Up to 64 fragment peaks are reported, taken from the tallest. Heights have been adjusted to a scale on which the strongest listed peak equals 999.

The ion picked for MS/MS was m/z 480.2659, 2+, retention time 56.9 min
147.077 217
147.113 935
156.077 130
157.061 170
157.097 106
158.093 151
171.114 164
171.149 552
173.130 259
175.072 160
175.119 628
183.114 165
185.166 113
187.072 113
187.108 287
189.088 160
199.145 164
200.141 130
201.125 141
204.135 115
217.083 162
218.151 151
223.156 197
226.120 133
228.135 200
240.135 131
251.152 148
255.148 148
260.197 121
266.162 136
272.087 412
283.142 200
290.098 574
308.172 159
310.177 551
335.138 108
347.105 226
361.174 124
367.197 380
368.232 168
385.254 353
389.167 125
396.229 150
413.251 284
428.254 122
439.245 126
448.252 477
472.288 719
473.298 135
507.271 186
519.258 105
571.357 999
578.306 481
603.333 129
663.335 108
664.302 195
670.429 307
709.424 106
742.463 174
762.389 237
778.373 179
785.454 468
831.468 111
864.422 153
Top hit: SSDVVSPLR (90%)
Elemental formula: C40H70N12O15
Monoisotopic mass: 958.5084 Da
Share of listed intensity explained: 37%
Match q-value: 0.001
Source protein: E3 ubiquitin-protein ligase listerin (Ltn1, F1M9Q3)
Location: 610-618
Precursor neutral mass: 958.517 Da
Residues whose order the peaks leave open: P7-L8
Ions assigned: a2 at 147.077, b2-H2O at 157.061, y1-NH3 at 158.093, b2 at 175.072, y1 at 175.119, y4-NH3 2+ at 228.135, b3-H2O at 272.087, b3 at 290.098, a4 at 361.174, y3-NH3 at 368.232, y3 at 385.254, b4 at 389.167, y4 at 472.288, y5 at 571.357, y6 at 670.429, y7 at 785.454

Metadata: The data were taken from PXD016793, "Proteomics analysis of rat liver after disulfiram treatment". This sample is of Rattus norvegicus origin. Digestion enzyme: trypsin. MS2 spectra: HCD, acquired on Q Exactive.